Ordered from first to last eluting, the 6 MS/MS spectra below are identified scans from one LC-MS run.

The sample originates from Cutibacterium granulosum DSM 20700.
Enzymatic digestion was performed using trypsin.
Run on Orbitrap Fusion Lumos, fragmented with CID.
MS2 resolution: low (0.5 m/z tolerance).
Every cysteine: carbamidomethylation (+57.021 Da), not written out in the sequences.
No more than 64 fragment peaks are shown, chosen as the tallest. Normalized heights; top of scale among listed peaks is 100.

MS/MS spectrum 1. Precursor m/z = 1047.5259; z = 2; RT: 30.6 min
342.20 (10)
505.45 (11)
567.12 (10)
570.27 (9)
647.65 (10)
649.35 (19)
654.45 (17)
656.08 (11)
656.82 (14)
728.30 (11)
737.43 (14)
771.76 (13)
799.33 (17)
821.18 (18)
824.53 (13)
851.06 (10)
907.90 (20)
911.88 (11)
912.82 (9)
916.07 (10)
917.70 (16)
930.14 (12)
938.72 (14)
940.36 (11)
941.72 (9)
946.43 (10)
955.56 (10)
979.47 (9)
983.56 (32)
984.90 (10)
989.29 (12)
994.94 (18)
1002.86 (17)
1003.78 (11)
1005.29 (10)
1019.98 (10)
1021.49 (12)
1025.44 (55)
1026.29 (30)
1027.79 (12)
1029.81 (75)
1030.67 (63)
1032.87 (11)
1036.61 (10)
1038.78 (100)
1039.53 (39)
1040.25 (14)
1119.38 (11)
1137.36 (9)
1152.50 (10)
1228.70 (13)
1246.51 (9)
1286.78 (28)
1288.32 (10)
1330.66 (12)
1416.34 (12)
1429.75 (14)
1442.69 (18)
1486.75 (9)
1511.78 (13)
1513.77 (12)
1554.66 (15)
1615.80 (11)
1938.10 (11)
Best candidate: RLASHTSAMTTATLATMSSR - high, 90%
Elemental formula: C84H148N28O30S2
Theoretical neutral mass: 2093.0358 Da
Mass error: +0.7 ppm
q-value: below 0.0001
Source protein: PucR family transcriptional regulator (H641_00834, U1F348)
Stretches of unproven order: L2-A8, T10-A12, T13-L14, T16-R20
Identified fragments: y11^2 or b11-18^2 = 570.27, b6-17 = 649.35, b8 = 824.53, b9 = 955.56, y10-17 = 1021.49, precursor-18^2 = 1038.78, b12 = 1228.70, b14 = 1442.69, y15-18 = 1511.78, b15 = 1513.77, y19 = 1938.10

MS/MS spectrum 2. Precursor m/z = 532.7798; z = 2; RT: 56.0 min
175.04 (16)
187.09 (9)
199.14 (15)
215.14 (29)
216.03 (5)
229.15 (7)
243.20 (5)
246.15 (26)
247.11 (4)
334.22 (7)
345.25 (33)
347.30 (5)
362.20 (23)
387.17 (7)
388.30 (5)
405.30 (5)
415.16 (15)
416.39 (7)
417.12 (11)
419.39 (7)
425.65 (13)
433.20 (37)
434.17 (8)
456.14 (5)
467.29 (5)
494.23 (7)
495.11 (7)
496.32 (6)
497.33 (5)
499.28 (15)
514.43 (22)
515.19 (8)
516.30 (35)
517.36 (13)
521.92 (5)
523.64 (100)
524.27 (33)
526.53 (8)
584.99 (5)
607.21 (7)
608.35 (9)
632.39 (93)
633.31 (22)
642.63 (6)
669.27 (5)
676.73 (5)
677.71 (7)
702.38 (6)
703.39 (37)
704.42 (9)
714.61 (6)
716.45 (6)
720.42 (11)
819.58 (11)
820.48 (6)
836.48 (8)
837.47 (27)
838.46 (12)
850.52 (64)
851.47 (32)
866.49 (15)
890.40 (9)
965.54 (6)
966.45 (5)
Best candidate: VDFATWVAR - very high, 99%
Elemental formula: C50H73N13O13
Theoretical neutral mass: 1063.5451 Da
Mass error: -0.0 ppm
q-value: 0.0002
Stretches of unproven order: T5-W6
Identified fragments: y1 = 175.04, a2 = 187.09, b2 = 215.14, y2-17 = 229.15, y2 = 246.15, a3 = 334.22, y3 = 345.25, b3 = 362.20, a4 = 405.30, b4-18 = 415.16, b4 = 433.20, b4 iso1 = 434.17, b5-18 = 516.30, b5-18 iso1 = 517.36, precursor-18^2 = 523.64, y5 = 632.39, y5 iso1 = 633.31, b6-18 = 702.38, y6 = 703.39, y6 iso1 = 704.42, b6 = 720.42, y7 = 850.52, y7 iso1 = 851.47, b8 = 890.40, y8 = 965.54

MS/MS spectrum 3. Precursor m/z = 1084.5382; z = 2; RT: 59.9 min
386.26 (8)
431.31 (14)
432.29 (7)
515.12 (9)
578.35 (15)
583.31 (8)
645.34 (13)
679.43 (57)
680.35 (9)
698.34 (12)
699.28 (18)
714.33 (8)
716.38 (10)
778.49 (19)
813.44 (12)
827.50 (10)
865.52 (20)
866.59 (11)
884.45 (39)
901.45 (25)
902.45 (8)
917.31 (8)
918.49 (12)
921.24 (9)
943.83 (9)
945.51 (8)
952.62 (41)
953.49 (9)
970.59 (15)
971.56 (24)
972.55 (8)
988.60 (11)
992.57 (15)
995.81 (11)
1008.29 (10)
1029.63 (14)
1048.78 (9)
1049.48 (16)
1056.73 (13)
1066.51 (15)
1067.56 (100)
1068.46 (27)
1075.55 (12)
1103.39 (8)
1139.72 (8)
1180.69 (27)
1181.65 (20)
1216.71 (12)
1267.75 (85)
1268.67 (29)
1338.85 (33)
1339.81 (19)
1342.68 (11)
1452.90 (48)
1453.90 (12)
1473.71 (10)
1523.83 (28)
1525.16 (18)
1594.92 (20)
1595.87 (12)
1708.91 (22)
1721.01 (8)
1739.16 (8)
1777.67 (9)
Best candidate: ALSGMNAANASIDSSVTFGNLK - very high, 99%
Elemental formula: C91H150N26O33S
Theoretical neutral mass: 2167.0579 Da
Mass error: +1.8 ppm
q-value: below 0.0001
Stretches of unproven order: A1-L2, S3-M5, G19-K22
Identified fragments: y4 = 431.31, y5 = 578.35, b7 = 645.34, y6 = 679.43, y6 iso1 = 680.35, b8-18 = 698.34, b8-17 = 699.28, b8 = 716.38, y7 = 778.49, b9-17 = 813.44, y8 = 865.52, y8 iso1 = 866.59, b10-17 = 884.45, b10 = 901.45, b10 iso1 = 902.45, y9 = 952.62, y9 iso1 = 953.49, b11-18 = 970.59, b11-17 = 971.56, b11-17 iso1 = 972.55, b11 = 988.60, y20^2 = 992.57, y10 = 1067.56, y10 iso1 = 1068.46, precursor-18^2 = 1075.55, y11 = 1180.69, y11 iso1 = 1181.65, b13 = 1216.71, y12 = 1267.75, y12 iso1 = 1268.67, y13 = 1338.85, y13 iso1 = 1339.81, y14 = 1452.90, y14 iso1 = 1453.90, y15 = 1523.83, y16 = 1594.92, y16 iso1 = 1595.87, y17 = 1708.91, b18-17 = 1721.01

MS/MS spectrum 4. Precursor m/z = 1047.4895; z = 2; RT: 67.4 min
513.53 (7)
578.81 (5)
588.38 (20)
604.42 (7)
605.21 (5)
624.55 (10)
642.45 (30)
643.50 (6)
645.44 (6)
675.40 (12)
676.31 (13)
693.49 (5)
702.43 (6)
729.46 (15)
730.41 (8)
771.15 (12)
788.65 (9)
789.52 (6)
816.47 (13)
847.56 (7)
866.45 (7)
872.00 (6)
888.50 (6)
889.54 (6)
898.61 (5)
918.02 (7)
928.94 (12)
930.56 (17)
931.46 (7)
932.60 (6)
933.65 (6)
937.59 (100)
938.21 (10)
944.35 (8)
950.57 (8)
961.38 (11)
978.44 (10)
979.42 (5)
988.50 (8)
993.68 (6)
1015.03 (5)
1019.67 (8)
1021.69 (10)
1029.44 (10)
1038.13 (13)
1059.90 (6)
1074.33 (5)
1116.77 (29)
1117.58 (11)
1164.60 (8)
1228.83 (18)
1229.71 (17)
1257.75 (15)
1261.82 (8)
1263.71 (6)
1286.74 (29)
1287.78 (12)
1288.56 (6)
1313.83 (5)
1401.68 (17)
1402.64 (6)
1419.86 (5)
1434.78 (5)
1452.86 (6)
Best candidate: GYPGGNFDGIWNSSPPFGPK - very high, 99%
Elemental formula: C98H132N24O28
Theoretical neutral mass: 2092.9643 Da
Mass error: +0.1 ppm
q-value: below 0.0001
Source protein: Rv2525c-like glycoside hydrolase-like domain-containing protein (L860_15120, A0A9X5LQY2)
Stretches of unproven order: G1-Y2, P3-F7, P15-K20
Identified fragments: y6 = 642.45, y6 iso1 = 643.50, b7-18 = 675.40, b7-17 = 676.31, b7 = 693.49, y7 = 729.46, y7 iso1 = 730.41, y8 = 816.47, y9 = 930.56, y9 iso1 = 931.46, y18^2 = 937.59, b10-17 = 961.38, b10 = 978.44, b10 iso1 = 979.42, b11 = 1164.60, y11 = 1229.71, y12 = 1286.74, y12 iso1 = 1287.78, y13 = 1401.68, y13 iso1 = 1402.64, b14-18 = 1434.78

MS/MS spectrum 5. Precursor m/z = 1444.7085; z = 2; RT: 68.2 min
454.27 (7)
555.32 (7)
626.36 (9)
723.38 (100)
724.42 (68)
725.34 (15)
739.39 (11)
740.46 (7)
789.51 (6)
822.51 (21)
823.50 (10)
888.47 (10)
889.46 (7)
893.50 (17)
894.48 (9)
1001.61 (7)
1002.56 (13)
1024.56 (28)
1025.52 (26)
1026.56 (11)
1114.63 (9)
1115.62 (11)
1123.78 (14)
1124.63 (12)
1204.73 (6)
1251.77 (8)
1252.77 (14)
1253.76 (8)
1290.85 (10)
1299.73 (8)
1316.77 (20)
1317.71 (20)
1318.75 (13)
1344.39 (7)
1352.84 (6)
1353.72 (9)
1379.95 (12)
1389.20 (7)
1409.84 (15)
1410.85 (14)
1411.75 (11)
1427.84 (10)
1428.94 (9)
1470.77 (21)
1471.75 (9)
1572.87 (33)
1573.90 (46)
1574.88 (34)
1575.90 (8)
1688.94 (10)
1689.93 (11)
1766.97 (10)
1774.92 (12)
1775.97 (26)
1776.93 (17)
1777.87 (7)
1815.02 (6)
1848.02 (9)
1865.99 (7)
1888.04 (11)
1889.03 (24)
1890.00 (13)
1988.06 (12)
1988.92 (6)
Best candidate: IPVWAGDYVLSDYGTGAVMAVPAHDQR - very high, 99%
Elemental formula: C130H194N34O39S
Theoretical neutral mass: 2887.3963 Da
Mass error: +2.1 ppm
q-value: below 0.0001
Source protein: Leucine--tRNA ligase (leuS, U1EW46)
Stretches of unproven order: I1-D7, Y8-V9, S11-D12, G16-A17, H24-R27
Identified fragments: y4 = 555.32, y5 = 626.36, y6 = 723.38, b7 = 739.39, y7 = 822.51, y7 iso1 = 823.50, y8 = 893.50, y8 iso1 = 894.48, b9 = 1001.61, y9 = 1024.56, b10 = 1114.63, y10 = 1123.78, y10 iso1 = 1124.63, y12 = 1251.77, b12-17 = 1299.73, b12 = 1316.77, b12 iso1 = 1317.71, y13 = 1352.84, y14 = 1409.84, y14 iso1 = 1410.85, y15 = 1572.87, y17 = 1774.92, y18 = 1888.04

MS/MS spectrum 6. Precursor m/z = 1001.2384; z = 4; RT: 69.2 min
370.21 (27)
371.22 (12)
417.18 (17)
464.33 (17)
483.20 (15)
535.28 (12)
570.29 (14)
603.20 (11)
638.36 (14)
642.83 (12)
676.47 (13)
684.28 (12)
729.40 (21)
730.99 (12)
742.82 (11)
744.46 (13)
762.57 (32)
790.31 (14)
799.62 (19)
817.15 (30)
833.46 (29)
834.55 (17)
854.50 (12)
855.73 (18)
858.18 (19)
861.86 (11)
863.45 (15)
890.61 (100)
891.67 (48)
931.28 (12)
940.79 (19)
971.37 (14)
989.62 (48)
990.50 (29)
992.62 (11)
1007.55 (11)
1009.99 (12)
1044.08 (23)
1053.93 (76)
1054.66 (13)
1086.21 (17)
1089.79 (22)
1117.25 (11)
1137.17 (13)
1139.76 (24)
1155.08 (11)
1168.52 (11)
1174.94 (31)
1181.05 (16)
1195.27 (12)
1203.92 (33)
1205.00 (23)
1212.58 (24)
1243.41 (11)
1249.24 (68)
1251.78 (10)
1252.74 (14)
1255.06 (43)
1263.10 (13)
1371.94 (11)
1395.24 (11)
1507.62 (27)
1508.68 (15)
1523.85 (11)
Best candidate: LQQIMDDIHDNCIQTADLYGHPGDYVVGANIAGFIK - high, 90%
Elemental formula: C176H269N47O56S2
Theoretical neutral mass: 4000.9088 Da
Mass error: +3.9 ppm
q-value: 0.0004
Stretches of unproven order: L1-Q3, M5-D6, D7-I13, T15-Y19, G20-D24, Y25-V26, N30-I31, G33-K36
Identified fragments: b3 = 370.21, y4 = 464.33, b4 = 483.20, y5 = 535.28, b6 = 729.40, y7-18 = 744.46, y7 = 762.57, y8 = 833.46, y8 iso1 = 834.55, y17^2 = 858.18, y9 = 890.61, y9 iso1 = 891.67, y10 = 989.62, y10 iso1 = 990.50, y22^2 = 1139.76, y23^2 = 1203.92, y12 = 1251.78